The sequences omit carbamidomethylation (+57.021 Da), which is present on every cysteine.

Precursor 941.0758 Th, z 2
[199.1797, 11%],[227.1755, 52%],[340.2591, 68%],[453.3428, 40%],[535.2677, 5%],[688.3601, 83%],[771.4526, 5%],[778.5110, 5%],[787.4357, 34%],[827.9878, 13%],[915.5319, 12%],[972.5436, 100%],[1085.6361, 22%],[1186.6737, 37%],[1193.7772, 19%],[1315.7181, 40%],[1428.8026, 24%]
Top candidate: LILLLETLGKVPESISR (50%) / LLLLIETLGKVPESISR (50%)
Observed mass: 1880.137 Da
Fragment ions, assuming the first: a2 at 199.1797; b2 at 227.1755; b3 at 340.2591; b4 at 453.3428; y6 at 688.3601; y14^2 at 771.4526; b7-H2O at 778.5110; y7 at 787.4357; y15^2 at 827.9878; y8 at 915.5319; y9 at 972.5436; y10 at 1085.6361; y11 at 1186.6737; b11 at 1193.7772; y12 at 1315.7181; y13 at 1428.8026

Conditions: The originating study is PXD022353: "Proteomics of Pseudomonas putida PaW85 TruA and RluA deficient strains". In terms of species, the sample is from Pseudomonas putida KT2440. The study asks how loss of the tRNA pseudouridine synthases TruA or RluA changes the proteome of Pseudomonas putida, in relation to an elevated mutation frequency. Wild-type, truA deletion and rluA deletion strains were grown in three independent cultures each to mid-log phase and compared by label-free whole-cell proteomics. Experimental condition: strain: PaW85 (KT2440 isogenic); material: whole cells; genotype: wild type; medium: M9 glucose + casamino acids; time: mid-log phase. Protein digestion was performed with trypsin. Acquisition instrument: LTQ Orbitrap XL.